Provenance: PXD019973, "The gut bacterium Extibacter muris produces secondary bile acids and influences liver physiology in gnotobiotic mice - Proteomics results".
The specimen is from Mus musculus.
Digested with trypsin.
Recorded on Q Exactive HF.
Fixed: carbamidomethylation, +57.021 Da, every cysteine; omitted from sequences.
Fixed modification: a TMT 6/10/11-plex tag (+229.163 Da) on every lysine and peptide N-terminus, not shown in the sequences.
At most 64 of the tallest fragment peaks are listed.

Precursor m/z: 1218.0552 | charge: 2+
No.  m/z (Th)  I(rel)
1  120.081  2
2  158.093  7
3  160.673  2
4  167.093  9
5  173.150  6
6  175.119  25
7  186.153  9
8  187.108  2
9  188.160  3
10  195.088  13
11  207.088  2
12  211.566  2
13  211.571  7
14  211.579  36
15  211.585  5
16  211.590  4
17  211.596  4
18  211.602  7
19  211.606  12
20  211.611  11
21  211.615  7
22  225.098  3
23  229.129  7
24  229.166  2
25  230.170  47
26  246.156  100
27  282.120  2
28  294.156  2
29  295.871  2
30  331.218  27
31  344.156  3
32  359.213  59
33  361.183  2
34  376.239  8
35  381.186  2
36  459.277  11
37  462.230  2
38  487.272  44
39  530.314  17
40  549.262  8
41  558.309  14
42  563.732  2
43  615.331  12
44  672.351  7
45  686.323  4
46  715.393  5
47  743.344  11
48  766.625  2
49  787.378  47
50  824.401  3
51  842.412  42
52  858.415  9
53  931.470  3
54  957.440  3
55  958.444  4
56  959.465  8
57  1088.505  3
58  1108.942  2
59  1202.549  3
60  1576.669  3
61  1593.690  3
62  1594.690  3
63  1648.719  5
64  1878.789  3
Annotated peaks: 175.119 y1 +R; 246.156 y2 +A; 361.183 y3 +D; 462.230 y4 +T; 549.262 y5 +S; 686.323 y6 +H; 743.344 y7 +G; 842.412 y8 +V; 957.440 y9 +D; 1648.719 y15; 359.213 b1 +E; 487.272 b2 +Q; 558.309 b3 +A; 615.331 b4 +G; 672.351 b5 +G; 787.378 b6 +D; 858.415 b7 +A; 959.465 b8 +T; 1088.505 b9 +E; 1202.549 b10 +N; 1593.690 b13 +FED; 158.093 y1-NH3; 229.129 y2-NH3; 344.156 y3-NH3; 824.401 y8-H2O; 1576.669 b13-NH3; 331.218 a1; 459.277 a2; 530.314 a3; 931.470 a8; 167.093 internal GH-CO; 195.088 internal GH; 207.088 internal HS-H2O; 225.098 internal HS; 282.120 internal GHS; 294.156 internal VGH; 381.186 internal VGHS; 120.081 F immonium; 230.170 tag ion; 1594.690 b13 13C
Proposed peptide: EQAGGDATENFEDVGHSTDAR
Conf.: 0.99
PTMs: only the fixed ones
Monoisotopic mass: 2434.0836 Da
Explained intensity: 80%
Cleavages seen: 19 of 20
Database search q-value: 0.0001
Protein match: Cytochrome b5 (Cyb5a, P56395)
Location: 53-73
Residues the ladder does not order: F11-E12